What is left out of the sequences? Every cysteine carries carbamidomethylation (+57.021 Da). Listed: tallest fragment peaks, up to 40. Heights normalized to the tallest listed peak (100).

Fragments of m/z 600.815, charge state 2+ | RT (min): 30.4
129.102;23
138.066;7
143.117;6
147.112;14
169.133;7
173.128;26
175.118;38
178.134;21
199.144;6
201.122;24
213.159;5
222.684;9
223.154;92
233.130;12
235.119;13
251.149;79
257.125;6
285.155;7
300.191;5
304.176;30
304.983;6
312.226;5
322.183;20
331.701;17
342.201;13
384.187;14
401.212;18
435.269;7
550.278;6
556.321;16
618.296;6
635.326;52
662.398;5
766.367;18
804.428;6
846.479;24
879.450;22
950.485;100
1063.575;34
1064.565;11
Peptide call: HLALMPHPER
Estimated confidence: 99%
Molecular formula: C53H85N17O13S; Calculated monoisotopic mass: 1199.6233 Da; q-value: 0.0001; Taxon: Mus musculus; Observed mass: 1199.615 Da; Order not fixed by the main ion series: P6-H7, P8-E9
Peak labels: 175.118 y1; 223.154 a2; 235.119 internal PH; 251.149 b2; 304.176 b3-H2O; 322.183 b3; 384.187 y3-NH3; 401.212 y3; 435.269 b4; 618.296 y5-NH3; 635.326 y5; 766.367 y6; 879.450 y7; 950.485 y8; 1063.575 y9

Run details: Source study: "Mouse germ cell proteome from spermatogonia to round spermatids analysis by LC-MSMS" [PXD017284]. Sample organism: Mus musculus. Experimental condition: material: male germ cells; fraction: fraction 3. Peptides were produced with trypsin as the protease. Acquisition details: instrument Q Exactive HF, fragmentation HCD.